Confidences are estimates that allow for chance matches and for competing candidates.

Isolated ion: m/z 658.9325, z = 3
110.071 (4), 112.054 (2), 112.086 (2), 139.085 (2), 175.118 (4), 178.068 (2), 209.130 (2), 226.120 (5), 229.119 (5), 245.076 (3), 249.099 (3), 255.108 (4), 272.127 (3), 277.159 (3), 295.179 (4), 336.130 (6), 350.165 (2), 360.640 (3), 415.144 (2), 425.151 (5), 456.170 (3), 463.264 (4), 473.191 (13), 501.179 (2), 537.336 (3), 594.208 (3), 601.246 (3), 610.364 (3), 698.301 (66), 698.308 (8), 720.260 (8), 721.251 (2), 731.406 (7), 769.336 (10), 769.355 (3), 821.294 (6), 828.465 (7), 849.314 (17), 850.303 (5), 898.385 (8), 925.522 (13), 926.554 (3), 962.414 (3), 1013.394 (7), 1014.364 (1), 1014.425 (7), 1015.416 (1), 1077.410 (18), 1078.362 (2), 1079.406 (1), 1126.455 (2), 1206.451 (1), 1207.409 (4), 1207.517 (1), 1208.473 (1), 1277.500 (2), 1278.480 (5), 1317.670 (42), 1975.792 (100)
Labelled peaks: 336.130 -> y2, 473.191 -> y3, 601.246 -> y4, 698.301 -> y5, 769.336 -> y6, 898.385 -> y7, 1013.394 -> y8, 720.260 -> b5, 849.314 -> b6, 425.151 -> b6^2, 1077.410 -> b8, 1206.451 -> b9, 1277.500 -> b10, 456.170 -> y3-17, 255.108 -> b2-17, 415.144 -> b3-17, 821.294 -> a6, 110.071 -> immonium H, 112.086 -> immonium R-17
Assignment: DRC[Carbamidomethyl]C[Carbamidomethyl]QELDEAPQHC[Carbamidomethyl]R[Deamidated] [toss-up, 60%]; or DRC[Carbamidomethyl]C[Carbamidomethyl]QELDEAPQ[Deamidated]HC[Carbamidomethyl]R [long shot, 25%]; or something else [long shot, 15%]
Localization is not certain.

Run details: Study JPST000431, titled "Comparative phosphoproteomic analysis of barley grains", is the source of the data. Conditions of this sample: organism: Hordeum vulgare; material: seed embryo; extract: phosphopeptide enrichment (HAMMOC). Proteins were cut into peptides with trypsin. Instrument for these spectra: TripleTOF 5600.